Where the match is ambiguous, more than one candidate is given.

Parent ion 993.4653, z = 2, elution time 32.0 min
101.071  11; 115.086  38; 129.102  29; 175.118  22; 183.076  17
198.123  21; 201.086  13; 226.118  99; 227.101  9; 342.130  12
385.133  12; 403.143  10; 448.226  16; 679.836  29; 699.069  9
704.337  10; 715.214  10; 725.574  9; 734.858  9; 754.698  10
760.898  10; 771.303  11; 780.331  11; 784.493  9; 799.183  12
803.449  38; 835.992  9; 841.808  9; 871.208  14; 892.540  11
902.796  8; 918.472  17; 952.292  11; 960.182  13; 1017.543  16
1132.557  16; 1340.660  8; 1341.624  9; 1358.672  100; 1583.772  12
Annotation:
m/z 175.118: y1
m/z 448.226: y3
m/z 803.449: y7
m/z 918.472: y8
m/z 1017.543: y9
m/z 1132.557: y10
m/z 1358.672: y12
m/z 679.836: y12(2+)
m/z 1583.772: y14
m/z 201.086: b2
m/z 403.143: b4
m/z 1340.660: y12-H2O
m/z 1341.624: y12-NH3
m/z 734.858: y13-H2O(2+)
m/z 183.076: b2-H2O
m/z 385.133: b4-H2O
m/z 198.123: internal PQ-CO
m/z 226.118: internal PQ
m/z 227.101: internal PE
m/z 342.130: internal PED
m/z 101.071: imm. Q
Candidates, best first:
* EASDPQPEDVDGGLKSWR 99%
PTMs: none
Elemental formula: C84H128N24O32
Explained intensity: 67%
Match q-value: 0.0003
Precursor neutral mass: 1984.916 Da
Residues the ladder does not order: E1-A2, S3-D4, P5-Q6, P7-E8, G12-K15, S16-W17

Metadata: Organism of origin: Mus musculus. Protease: trypsin. Tandem mass spectra were obtained on Q Exactive HF by means of HCD fragmentation.